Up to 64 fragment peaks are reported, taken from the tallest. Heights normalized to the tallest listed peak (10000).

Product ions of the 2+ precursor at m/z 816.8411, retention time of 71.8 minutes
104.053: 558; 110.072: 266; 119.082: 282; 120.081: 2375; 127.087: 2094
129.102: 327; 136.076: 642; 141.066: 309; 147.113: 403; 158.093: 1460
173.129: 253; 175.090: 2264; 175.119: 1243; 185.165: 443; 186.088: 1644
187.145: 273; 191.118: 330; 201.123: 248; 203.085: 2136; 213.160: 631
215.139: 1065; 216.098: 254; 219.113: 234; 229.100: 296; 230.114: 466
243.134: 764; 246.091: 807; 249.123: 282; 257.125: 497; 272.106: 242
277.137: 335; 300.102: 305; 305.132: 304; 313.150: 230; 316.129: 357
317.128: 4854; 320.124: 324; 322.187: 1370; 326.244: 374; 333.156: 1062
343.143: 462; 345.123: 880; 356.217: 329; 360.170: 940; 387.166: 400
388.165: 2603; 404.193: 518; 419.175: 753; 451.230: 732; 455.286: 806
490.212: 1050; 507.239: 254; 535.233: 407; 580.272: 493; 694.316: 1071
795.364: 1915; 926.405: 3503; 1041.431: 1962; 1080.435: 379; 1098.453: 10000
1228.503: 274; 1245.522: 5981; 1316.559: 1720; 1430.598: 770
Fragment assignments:
y1 +R 175.119
y2 +F 322.187
y3 +E 451.230
y4 +E 580.272
y5 +N 694.316
y6 +T 795.364
y7 +M 926.405
y8 +D 1041.431
y9 +G 1098.453
y10 +F 1245.522
y11 +A 1316.559
y12 +N 1430.598
b2 +AM 203.085
b3 +N 317.128
b4 +A 388.165
b5 +F 535.233
y1-17 158.093
y9-18 1080.435
y10-17 1228.503
b3-17 300.102
a2 175.090
a4 360.170
a5 507.239
internal NA 186.088
internal AF-28 191.118
internal TN 216.098
internal AF 219.113
internal MN 246.091
internal FGD 320.124
internal NAF 333.156
immonium M 104.053
immonium F 120.081
Possible identities: {"AMNAFGDMTNEEFR": 0.99}
Molecular formula: C68H101N19O24S2; Precursor error: -1.9 ppm; Species: Homo sapiens; Order not fixed by the main ion series: A1-M2

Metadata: The sample derives from Homo sapiens. Sample conditions: material: saliva; clinical group: healthy; fraction: 4. The fragments were produced by HCD.